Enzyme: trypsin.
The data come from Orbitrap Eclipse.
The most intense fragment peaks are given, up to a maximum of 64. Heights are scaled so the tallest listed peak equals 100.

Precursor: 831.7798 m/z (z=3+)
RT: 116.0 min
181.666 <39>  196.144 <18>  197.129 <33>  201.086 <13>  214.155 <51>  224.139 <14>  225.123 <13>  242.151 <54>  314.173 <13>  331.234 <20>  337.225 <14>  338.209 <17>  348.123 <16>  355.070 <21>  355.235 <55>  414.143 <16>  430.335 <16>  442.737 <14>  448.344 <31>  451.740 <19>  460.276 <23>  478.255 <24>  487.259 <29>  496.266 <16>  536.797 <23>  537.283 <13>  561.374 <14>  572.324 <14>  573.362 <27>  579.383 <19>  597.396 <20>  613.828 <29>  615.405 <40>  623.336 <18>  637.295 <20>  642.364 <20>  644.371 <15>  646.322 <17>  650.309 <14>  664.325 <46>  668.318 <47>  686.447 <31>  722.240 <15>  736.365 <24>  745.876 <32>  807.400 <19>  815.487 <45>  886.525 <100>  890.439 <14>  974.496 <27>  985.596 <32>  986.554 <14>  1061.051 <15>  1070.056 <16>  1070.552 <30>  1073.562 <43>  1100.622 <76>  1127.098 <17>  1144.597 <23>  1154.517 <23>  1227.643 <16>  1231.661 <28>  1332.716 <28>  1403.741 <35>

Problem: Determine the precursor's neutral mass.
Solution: 2492.318 Da = 3 × (m/z − 1.00728).

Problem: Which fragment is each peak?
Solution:
  201.086 internal-AE
  214.155 a2
  224.139 b2-H2O
  225.123 b2-NH3
  242.151 b2
  314.173 internal-AEL
  331.234 y3
  337.225 b3-H2O
  338.209 b3-NH3
  348.123 internal-TMD
  355.235 b3
  451.740 b8-H2O++
  460.276 y4
  487.259 b9-H2O++
  496.266 b9++
  536.797 b10-H2O++
  537.283 b10-NH3++
  573.362 y5
  623.336 b12-NH3++
  637.295 internal-PTEHTA
  686.447 y6
  745.876 b14-H2O++
  815.487 y7
  886.525 y8
  974.496 b9-NH3
  985.596 y9
  1061.051 y20-H2O++
  1070.056 y20++
  1070.552 y20++ M+1
  1073.562 b10-NH3
  1100.622 y10
  1144.597 b11-NH3
  1231.661 y11
  1332.716 y12
  1403.741 y13

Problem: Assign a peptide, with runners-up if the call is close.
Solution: {"QLLPTEHTAVATMDVAELIEAIK": 0.99}